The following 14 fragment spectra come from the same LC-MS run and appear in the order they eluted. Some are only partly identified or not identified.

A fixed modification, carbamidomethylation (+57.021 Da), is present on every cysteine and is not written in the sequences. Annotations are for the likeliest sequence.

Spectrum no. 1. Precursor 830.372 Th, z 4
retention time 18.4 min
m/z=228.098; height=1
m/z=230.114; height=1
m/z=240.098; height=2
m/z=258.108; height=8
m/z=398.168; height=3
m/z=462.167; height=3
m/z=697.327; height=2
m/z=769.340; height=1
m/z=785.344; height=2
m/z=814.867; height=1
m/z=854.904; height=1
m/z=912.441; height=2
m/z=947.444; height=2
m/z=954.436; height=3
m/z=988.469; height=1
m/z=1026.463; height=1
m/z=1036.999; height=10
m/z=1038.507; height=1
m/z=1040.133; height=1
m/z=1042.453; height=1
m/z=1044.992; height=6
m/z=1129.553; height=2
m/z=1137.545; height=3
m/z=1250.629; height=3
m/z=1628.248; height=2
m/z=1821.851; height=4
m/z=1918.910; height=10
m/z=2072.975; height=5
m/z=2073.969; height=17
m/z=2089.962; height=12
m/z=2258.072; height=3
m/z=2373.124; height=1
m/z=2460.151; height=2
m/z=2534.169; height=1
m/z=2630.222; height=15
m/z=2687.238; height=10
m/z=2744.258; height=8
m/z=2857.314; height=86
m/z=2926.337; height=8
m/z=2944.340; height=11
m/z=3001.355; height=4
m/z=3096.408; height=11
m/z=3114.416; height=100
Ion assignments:
y13	1250.63
y18^2	854.90
y19 +P(ox)	1821.85
y20 +P	1918.91
y21^2 +G	988.47
y22 +P	2072.98
y22^2	1037.00
y24 +GK	2258.07
y24^2	1129.55
y25 +D	2373.12
y26 +S	2460.15
y28 +P(ox)G	2630.22
y29 +G	2687.24
y30 +G	2744.26
y31 +P(ox)	2857.31
y32 +S	2944.34
y33 +G	3001.36
y34 +P(ox)	3114.42
b5	462.17
y32-H2O	2926.34
y34-H2O	3096.41
b5-CH4SO	398.17
internal P(ox)GG	228.10
internal P(ox)GS-H2O	240.10
internal P(ox)GS	258.11
Potential peptides:
* GM(ox)P(ox)GSP(ox)GGP(ox)GSDGKPGPP(ox)GSQGESGRP(ox)GPP(ox)GPSGPR (confidence 0.30)
* another sequence or form (confidence 0.70)

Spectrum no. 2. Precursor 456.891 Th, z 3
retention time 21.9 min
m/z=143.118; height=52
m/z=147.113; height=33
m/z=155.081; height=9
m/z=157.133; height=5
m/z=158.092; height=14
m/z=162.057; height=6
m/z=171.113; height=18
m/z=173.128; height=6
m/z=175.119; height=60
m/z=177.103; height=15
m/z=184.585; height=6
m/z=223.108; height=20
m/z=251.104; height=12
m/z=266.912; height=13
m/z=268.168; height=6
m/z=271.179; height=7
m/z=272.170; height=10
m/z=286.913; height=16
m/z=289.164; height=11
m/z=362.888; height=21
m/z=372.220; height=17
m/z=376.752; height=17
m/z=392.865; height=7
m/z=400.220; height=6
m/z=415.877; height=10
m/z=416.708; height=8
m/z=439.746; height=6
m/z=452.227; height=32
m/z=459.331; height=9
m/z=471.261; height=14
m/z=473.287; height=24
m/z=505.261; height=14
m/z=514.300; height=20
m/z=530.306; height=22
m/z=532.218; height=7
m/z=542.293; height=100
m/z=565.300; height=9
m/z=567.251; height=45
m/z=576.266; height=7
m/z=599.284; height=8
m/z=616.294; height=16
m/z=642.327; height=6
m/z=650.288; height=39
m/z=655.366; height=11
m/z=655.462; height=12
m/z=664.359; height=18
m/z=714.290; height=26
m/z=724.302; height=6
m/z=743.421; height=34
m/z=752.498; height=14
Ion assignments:
y1 +R	175.12
y2 +N	289.16
y3 +Y	452.23
y4 +D	567.25
y5 +M(ox)	714.29
b2 +K(me)Q	271.18
b3 +E	400.22
b4 +A	471.26
b5 +A	542.29
b6 +I	655.37
y1-NH3	158.09
y5-CH4SO	650.29
a3	372.22
a5	514.30
Potential peptides:
* K(me)QEAAIM(ox)DYNR (confidence 0.90)

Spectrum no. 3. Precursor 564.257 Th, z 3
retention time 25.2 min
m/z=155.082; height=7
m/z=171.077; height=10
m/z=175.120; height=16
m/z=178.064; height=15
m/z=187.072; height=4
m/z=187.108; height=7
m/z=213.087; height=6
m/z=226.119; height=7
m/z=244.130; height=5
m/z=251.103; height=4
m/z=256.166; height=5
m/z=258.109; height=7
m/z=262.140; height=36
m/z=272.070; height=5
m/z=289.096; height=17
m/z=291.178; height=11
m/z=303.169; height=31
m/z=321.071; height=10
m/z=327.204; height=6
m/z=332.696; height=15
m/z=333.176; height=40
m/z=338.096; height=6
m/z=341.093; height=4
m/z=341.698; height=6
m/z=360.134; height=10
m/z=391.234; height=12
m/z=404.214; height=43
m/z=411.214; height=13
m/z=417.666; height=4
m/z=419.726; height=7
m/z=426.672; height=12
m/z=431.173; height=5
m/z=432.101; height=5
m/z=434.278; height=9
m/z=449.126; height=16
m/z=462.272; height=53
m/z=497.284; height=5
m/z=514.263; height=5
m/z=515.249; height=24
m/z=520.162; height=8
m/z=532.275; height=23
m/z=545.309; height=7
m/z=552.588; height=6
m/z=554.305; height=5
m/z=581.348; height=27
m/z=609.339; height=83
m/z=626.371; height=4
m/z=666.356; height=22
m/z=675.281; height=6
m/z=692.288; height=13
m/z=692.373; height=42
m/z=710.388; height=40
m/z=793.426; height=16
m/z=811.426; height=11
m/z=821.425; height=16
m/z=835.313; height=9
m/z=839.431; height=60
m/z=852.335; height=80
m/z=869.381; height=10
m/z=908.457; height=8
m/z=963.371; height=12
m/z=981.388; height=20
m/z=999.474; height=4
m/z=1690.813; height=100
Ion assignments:
y2 +DK	262.14
y3 +A	333.18
y4 +A	404.21
y5 +Q	532.28
y7 +CC	852.34
y7^2	426.67
y8 +E	981.39
b3 +YK(me2)A	391.23
b4 +A	462.27
b5 +F	609.34
b6 +T	710.39
b7 +E	839.43
y2-H2O	244.13
y5-H2O	514.26
y5-NH3	515.25
y6-NH3	675.28
y7-NH3	835.31
y7-H2O^2	417.67
y8-H2O	963.37
b2-NH3	303.17
b6-H2O	692.37
b7-H2O	821.43
b7-H2O^2	411.21
a4	434.28
a5	581.35
internal AD	187.07
internal AAD	258.11
internal CQ	289.10
internal CC	321.07
internal CQA	360.13
internal CQAA	431.17
internal CCQ	449.13
internal CCQA	520.16
Potential peptides:
* YK(me2)AAFTECCQAADK (confidence 0.85)
* another sequence or form (confidence 0.15)

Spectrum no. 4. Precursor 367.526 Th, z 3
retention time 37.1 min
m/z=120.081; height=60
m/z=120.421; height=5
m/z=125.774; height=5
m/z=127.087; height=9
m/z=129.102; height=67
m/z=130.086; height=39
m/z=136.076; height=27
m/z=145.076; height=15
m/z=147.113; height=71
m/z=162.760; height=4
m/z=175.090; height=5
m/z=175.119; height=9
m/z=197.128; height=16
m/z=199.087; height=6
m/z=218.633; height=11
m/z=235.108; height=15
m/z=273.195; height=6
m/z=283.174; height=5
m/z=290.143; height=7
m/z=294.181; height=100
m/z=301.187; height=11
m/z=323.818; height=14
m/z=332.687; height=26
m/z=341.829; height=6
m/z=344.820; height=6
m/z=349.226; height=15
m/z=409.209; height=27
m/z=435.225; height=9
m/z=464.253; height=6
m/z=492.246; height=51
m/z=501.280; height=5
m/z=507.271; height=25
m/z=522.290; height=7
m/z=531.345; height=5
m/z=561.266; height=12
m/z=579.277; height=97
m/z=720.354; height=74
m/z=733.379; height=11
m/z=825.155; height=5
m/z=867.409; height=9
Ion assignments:
y1 +K	147.11
y2 +F	294.18
y3 +D	409.21
y4 +L	522.29
y8^2	507.27
b3 +SGK(me2)	301.19
b4 +Y	464.25
b5 +D	579.28
b5^2	290.14
y1-H2O	129.10
y1-NH3	130.09
b3-H2O	283.17
b5-H2O	561.27
a3	273.20
internal K(me2)YD	435.23
internal GK(me2)YD	492.25
F immonium	120.08
Y immonium	136.08
Potential peptides:
* SGK(me2)YDLDFK (confidence 0.85)
* another sequence or form (confidence 0.15)

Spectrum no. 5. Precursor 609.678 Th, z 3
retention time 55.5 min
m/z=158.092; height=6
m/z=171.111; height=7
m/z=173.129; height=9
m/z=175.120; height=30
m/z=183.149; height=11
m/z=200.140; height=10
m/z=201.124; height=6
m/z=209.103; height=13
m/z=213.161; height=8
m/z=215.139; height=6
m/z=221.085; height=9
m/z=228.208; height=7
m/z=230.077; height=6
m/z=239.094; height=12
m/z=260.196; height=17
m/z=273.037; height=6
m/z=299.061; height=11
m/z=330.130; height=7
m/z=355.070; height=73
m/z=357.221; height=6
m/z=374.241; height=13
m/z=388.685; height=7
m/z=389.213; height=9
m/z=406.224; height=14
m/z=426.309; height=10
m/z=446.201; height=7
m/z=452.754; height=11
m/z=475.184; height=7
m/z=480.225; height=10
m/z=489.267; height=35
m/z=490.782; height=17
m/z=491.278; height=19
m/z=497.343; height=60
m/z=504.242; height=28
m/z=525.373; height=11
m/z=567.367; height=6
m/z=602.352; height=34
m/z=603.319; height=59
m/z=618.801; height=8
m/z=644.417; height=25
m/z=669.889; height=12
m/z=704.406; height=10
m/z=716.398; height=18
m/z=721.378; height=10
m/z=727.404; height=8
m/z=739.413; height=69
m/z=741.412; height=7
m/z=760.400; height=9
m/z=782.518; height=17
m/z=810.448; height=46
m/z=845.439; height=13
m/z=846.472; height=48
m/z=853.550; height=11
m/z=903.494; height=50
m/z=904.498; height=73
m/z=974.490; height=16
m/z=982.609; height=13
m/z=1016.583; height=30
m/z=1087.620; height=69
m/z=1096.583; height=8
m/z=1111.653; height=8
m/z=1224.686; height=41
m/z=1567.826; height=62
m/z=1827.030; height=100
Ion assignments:
y4	389.21
y5 +D	504.24
y6 +V	603.32
y7 +I	716.40
y8 +E	845.44
y9 +E	974.49
b4	426.31
b5 +V	525.37
b8 +SIG	782.52
b9 +A	853.55
b10 +E	982.61
b11 +E	1111.65
y2-H2O	200.14
y2-NH3	201.12
b15-H2O^2	739.41
p	1827.03
internal AEE	330.13
Potential peptides:
* GVK(me2)LVSIGAEEIVDGNAK (confidence 0.85)
* another sequence or form (confidence 0.15)

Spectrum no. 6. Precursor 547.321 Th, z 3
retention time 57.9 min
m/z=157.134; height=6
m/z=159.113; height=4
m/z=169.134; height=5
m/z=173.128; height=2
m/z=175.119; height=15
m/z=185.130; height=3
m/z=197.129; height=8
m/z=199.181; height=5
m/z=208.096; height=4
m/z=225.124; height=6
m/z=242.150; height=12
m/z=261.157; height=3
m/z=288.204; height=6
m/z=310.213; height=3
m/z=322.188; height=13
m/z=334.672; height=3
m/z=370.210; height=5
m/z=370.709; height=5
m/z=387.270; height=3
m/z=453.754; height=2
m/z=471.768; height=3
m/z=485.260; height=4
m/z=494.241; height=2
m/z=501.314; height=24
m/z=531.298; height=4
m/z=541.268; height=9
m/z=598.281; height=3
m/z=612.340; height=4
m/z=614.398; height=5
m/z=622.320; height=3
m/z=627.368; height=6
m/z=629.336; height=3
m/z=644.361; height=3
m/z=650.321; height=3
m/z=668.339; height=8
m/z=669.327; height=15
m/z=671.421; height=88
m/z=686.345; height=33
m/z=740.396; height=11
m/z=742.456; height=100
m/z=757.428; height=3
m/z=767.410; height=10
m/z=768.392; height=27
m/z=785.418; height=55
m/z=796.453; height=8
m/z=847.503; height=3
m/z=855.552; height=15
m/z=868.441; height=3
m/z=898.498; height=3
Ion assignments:
y1 +R	175.12
y2 +L	288.20
y3 +V	387.27
y4 +N	501.31
y5 +L	614.40
y6 +G	671.42
y7 +A	742.46
y8 +I	855.55
b7	686.35
b8 +V	785.42
b9 +I	898.50
b5-NH3	541.27
b7-H2O	668.34
b7-NH3	669.33
b7-H2O^2	334.67
b8-H2O	767.41
b8-NH3	768.39
internal IA-CO	157.13
internal IA	185.13
internal IAG	242.15
Potential peptides:
* QATK(me)DAGVIAGLNVLR (confidence 0.70)
* QATKD(me)AGVIAGLNVLR (confidence 0.10)
* another sequence or form (confidence 0.20)

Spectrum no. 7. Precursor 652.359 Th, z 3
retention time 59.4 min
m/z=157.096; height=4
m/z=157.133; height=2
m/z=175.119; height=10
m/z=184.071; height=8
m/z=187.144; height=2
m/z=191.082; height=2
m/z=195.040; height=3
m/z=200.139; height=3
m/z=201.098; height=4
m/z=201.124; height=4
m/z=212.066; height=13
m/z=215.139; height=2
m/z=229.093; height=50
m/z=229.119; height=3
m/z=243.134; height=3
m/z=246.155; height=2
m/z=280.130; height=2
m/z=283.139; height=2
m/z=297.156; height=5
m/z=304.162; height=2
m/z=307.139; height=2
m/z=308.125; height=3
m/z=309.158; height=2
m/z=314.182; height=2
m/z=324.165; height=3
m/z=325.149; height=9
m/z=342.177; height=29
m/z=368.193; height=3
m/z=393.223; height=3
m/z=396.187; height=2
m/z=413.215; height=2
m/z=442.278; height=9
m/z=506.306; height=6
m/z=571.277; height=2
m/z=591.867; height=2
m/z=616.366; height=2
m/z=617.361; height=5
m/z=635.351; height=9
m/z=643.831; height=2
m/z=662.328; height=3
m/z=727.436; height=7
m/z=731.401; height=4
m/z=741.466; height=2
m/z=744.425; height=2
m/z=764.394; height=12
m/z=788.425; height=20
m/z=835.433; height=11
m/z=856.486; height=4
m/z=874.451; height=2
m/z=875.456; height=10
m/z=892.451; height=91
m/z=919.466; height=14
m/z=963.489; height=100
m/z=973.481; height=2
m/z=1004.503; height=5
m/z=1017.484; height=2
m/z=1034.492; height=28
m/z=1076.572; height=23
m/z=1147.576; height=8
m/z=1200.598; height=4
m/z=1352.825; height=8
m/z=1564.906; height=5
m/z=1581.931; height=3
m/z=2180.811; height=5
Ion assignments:
y1 +R	175.12
y4 +PIG	442.28
y7 +SLV	741.47
y8 +D	856.49
y11^2 +K(me2)AV	591.87
y13 +GI	1352.83
y14^2 +T	727.44
y15 +Q	1581.93
y15-NH3	1564.91
Potential peptides:
* EPM(ox)QTGIK(me2)AVDSLVPIGR (confidence 0.30)
* EP(ox)MQTGIK(me2)AVDSLVPIGR (confidence 0.10)
* another sequence or form (confidence 0.60)

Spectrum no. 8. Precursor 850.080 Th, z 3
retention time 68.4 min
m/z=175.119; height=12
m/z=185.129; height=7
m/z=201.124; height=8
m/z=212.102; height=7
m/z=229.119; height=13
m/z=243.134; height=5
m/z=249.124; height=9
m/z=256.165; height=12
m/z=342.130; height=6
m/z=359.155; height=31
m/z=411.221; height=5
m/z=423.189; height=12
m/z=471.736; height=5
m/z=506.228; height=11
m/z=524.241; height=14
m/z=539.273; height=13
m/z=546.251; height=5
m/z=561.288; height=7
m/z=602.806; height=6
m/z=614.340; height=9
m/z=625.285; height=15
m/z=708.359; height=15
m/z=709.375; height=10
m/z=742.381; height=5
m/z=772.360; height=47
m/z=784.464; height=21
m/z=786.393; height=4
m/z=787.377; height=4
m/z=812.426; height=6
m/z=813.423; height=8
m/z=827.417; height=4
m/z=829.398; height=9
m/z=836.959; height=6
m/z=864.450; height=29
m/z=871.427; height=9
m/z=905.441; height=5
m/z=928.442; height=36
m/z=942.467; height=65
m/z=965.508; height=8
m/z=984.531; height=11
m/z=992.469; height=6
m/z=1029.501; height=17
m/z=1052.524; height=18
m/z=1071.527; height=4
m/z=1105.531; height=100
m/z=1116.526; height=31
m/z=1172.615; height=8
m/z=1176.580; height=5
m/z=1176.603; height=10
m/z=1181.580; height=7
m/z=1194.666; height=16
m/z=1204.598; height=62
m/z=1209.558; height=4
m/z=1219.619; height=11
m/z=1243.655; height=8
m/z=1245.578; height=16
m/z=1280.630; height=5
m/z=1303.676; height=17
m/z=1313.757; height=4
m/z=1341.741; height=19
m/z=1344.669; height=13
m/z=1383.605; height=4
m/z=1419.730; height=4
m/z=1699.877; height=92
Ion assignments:
y3 +M(ox)EK	423.19
y3^2	212.10
y4 +T	524.24
y5 +T	625.29
y6 +F	772.36
y7 +V	871.43
y8 +G	928.44
y9 +T	1029.50
y10 +S	1116.53
y11 +E	1245.58
b5	614.34
b7 +AG	742.38
b8 +A	813.42
b9 +E	942.47
b9^2	471.74
b10 +Y	1105.53
b11 +V	1204.60
b11^2	602.81
b12 +V	1303.68
y4-H2O	506.23
y5-CH4SO	561.29
y8-CH4SO	864.45
y10-CH4SO	1052.52
y22-NH3^2	1209.56
b13-NH3^2	708.36
a11	1176.60
internal VE-CO	201.12
internal VE	229.12
internal FT	249.12
Potential peptides:
* IK(me)WGDAGAEYVVESTGVFTTM(ox)EK (confidence 0.70)
* IKWGD(me)AGAEYVVESTGVFTTM(ox)EK (confidence 0.10)
* another sequence or form (confidence 0.20)

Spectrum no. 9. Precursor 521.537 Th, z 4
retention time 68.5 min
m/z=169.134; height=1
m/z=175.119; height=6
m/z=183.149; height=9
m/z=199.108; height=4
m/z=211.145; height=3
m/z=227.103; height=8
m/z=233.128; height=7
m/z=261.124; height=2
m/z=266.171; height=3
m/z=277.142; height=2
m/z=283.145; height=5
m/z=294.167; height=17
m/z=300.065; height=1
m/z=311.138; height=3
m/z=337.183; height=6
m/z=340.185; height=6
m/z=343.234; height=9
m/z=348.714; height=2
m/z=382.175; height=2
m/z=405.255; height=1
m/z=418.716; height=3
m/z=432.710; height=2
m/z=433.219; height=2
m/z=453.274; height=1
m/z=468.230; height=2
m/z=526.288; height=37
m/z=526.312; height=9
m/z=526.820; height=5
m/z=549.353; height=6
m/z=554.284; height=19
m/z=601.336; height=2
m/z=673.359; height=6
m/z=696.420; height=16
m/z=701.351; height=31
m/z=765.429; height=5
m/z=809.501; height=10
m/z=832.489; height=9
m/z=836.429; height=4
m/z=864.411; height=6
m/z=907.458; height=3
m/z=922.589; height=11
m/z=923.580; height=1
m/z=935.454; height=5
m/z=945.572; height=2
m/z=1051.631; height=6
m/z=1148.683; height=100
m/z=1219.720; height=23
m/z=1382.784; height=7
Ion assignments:
y1 +R	175.12
y4 +FAK(me2)	549.35
y5 +F	696.42
y5^2	348.71
y6 +L	809.50
y6^2	405.26
y7 +L	922.59
y8 +E	1051.63
y9 +P	1148.68
y10 +A	1219.72
y11 +Y	1382.78
y12^2 +F	765.43
b2 +RH	294.17
b4 +PY	554.28
b5 +F	701.35
b6 +Y	864.41
b6^2	432.71
b7 +A	935.45
b7^2	468.23
b2-NH3	277.14
a2	266.17
a4	526.29
a5	673.36
a7	907.46
internal PE-CO	199.11
internal PE	227.10
internal PY-CO	233.13
internal PY	261.12
internal YF-CO	283.15
internal YF	311.14
internal PEL	340.19
internal FYA	382.18
internal PELL	453.27
Potential peptides:
* RHPYFYAPELLFFAK(me2)R (confidence 0.85)
* another sequence or form (confidence 0.15)

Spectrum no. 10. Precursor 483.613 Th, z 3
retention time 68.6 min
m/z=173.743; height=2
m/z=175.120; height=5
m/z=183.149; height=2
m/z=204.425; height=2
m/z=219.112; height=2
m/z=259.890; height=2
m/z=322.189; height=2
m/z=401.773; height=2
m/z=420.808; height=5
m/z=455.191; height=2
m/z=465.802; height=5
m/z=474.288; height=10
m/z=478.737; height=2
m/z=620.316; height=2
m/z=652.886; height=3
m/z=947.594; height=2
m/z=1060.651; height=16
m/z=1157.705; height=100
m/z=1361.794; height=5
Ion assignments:
y1 +R	175.12
y7^2	474.29
y8 +L	1060.65
y9 +P	1157.71
y10^2 +F	652.89
y11 +G	1361.79
Potential peptides:
* SGFPLLK(me)E(me)FVQR (confidence 0.85)
* another sequence or form (confidence 0.15)

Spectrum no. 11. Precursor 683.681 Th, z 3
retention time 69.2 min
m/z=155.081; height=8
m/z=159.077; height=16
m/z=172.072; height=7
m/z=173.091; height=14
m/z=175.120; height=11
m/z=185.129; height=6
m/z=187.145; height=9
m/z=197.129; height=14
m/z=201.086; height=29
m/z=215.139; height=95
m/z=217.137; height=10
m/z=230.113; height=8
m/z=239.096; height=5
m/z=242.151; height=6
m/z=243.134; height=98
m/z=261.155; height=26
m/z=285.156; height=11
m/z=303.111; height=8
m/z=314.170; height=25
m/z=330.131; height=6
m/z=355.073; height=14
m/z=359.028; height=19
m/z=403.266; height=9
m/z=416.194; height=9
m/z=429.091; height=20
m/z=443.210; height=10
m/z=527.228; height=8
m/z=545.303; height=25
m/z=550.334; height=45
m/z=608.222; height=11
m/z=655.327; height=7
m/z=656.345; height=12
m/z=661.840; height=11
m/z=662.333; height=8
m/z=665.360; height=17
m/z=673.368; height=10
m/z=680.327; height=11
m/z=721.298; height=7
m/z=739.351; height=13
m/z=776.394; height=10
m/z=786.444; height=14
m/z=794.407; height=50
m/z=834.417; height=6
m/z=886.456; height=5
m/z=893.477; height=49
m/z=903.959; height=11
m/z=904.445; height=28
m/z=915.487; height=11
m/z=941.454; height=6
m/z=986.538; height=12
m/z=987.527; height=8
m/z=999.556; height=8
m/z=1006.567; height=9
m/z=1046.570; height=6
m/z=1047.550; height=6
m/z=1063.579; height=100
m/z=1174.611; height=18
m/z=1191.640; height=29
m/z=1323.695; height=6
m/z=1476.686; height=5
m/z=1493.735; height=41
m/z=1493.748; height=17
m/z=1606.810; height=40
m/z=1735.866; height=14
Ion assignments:
y2 +NK	261.16
y3 +K(me)	403.27
y4 +F	550.33
y5 +D	665.36
y6 +E	794.41
y7 +V	893.48
y8 +L	1006.57
y9 +G	1063.58
y10 +Q	1191.64
y11^2 +M	661.84
y13 +GN	1493.75
y14 +L	1606.81
y15 +E	1735.87
y16^2 +A	903.96
b2 +LE	243.13
b3 +A	314.17
b4 +E	443.21
y6-H2O	776.39
y10-NH3	1174.61
a2	215.14
internal GN	172.07
internal EA-CO	173.09
internal EA	201.09
internal LGN	285.16
internal GNM	303.11
internal EAE	330.13
internal LGNM	416.19
Potential peptides:
* LEAELGNMQGLVEDFK(me)NK (confidence 0.90)

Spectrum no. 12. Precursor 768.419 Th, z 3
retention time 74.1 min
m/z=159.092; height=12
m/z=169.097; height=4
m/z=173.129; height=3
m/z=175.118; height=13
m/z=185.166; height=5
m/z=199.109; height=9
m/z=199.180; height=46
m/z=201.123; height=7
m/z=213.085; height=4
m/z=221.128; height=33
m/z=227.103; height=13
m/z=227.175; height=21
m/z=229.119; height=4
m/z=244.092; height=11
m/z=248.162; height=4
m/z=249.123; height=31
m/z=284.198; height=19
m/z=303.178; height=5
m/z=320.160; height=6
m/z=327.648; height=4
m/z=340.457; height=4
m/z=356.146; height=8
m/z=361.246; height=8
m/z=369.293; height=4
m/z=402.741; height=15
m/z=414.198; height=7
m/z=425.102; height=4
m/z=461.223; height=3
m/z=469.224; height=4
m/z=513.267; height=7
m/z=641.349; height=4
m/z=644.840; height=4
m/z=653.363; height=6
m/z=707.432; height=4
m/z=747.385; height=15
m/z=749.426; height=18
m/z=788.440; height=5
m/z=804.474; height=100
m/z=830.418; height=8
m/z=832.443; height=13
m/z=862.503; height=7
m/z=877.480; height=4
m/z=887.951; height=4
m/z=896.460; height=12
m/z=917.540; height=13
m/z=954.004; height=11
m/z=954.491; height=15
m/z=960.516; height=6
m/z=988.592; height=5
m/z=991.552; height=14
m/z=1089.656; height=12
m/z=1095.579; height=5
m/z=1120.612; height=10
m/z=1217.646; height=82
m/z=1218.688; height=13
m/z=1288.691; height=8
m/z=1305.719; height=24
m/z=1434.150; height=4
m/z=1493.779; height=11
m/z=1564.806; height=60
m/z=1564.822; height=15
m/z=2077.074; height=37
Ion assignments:
y1 +R	175.12
y6	707.43
y7 +P	804.47
y7^2	402.74
y8 +L	917.54
y9 +A	988.59
y10 +T	1089.66
y11 +E	1218.69
y12 +S	1305.72
y12^2	653.36
y14 +GM	1493.78
y14^2	747.39
y15 +A	1564.82
y16^2 +V	832.44
y17^2 +Q	896.46
y18^2 +D	954.00
y20 +GL	2077.07
y21^2 +I	1095.58
b2 +II	227.18
b3 +G	284.20
y12-NH3	1288.69
y12-NH3^2	644.84
y17-NH3^2	887.95
a2	199.18
internal LD-CO	201.12
internal LD	229.12
internal DQ	244.09
internal GLDQ	414.20
Potential peptides:
* IIGLDQVAGMSETALPGAFK(me2)TR (confidence 0.80)
* another sequence or form (confidence 0.20)

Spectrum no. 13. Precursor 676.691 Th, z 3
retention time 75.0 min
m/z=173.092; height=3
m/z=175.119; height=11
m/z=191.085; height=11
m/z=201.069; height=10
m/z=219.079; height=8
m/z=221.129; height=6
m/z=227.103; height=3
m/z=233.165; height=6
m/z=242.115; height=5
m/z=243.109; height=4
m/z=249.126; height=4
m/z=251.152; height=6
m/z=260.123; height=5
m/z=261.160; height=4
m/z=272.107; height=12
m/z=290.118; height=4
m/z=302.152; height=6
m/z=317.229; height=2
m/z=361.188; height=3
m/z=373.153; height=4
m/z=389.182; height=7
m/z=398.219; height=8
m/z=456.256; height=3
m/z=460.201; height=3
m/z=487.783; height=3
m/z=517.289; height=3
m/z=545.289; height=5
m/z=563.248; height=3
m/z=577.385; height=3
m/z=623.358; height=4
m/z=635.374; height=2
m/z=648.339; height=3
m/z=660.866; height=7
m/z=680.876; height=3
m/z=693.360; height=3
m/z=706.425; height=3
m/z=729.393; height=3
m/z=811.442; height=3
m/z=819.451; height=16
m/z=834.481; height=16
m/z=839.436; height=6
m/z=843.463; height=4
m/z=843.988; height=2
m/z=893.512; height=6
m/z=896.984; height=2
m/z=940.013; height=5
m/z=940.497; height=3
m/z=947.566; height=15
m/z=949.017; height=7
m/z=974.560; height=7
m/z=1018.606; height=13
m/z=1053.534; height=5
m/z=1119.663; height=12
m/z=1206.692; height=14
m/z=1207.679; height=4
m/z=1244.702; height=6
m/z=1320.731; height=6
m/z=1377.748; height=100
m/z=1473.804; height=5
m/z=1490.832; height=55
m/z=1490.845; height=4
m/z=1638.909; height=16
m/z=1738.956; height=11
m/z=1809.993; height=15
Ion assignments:
y1 +R	175.12
y2 +K(me)	317.23
y4 +LF	577.39
y5 +E	706.43
y6 +Q	834.48
y7 +I	947.57
y8 +A	1018.61
y9 +T	1119.66
y10 +S	1206.69
y11 +N	1320.73
y11^2	660.87
y12 +G	1377.75
y13 +I	1490.83
y14^2 +F	819.45
y15 +T	1738.96
y16 +A	1809.99
y17^2 +S	949.02
b2 +MS	219.08
b3 +A	290.12
y12-NH3^2	680.88
y13-NH3	1473.80
y16-NH3^2	896.98
y17-H2O^2	940.01
y17-NH3^2	940.50
b2-H2O	201.07
b3-H2O	272.11
b4-H2O	373.15
a2	191.09
internal AT	173.09
internal TF-CO	221.13
internal FI-CO	233.17
internal SAT-H2O	242.12
internal TF	249.13
internal SAT	260.12
internal FI	261.16
Potential peptides:
* MSATFIGNSTAIQELFK(me)R (confidence 0.90)

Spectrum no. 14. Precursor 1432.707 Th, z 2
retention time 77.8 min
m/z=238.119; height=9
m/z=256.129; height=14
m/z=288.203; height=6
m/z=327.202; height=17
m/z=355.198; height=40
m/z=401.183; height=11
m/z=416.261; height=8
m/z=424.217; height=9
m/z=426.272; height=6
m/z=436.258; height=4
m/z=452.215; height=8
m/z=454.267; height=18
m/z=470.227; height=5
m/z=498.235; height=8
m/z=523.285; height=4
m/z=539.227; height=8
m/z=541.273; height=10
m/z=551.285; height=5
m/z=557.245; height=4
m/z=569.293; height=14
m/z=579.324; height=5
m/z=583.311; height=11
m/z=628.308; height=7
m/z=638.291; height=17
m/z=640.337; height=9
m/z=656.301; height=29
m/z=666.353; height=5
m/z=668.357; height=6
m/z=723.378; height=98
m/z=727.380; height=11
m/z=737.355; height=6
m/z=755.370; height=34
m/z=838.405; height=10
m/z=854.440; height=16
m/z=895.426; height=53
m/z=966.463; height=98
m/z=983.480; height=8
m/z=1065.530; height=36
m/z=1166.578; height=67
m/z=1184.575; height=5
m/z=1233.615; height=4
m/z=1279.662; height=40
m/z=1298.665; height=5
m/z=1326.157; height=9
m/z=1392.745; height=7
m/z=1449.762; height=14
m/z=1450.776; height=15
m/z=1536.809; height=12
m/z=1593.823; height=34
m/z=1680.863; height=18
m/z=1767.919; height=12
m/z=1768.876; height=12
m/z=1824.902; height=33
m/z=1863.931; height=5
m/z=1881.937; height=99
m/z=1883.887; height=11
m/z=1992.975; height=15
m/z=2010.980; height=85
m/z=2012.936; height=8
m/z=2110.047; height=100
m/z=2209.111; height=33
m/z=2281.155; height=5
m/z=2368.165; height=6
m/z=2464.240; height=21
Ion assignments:
y12	1450.78
y14 +DD	1680.86
b3 +DRE	401.18
b4 +P	498.24
b6 +KE	755.37
b6-H2O	737.36
b9-NH3	1166.58
a6	727.38
Potential peptides:
* DREPKEIEWDDLAQLPFLTM(ox)CLK at M+1 (confidence 0.15)
* DREPKEIEWDDLAQLPFLTM(ox)CIK at M+1 (confidence 0.15)
* another sequence or form (confidence 0.70)

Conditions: The sample derives from Homo sapiens. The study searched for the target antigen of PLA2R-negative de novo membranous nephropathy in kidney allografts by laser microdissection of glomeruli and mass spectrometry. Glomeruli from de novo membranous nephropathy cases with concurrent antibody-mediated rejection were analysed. Conditions of this sample: material: kidney allograft glomeruli (laser-microdissected, FFPE). enzyme=trypsin. The experiment used Q Exactive as its mass spectrometer.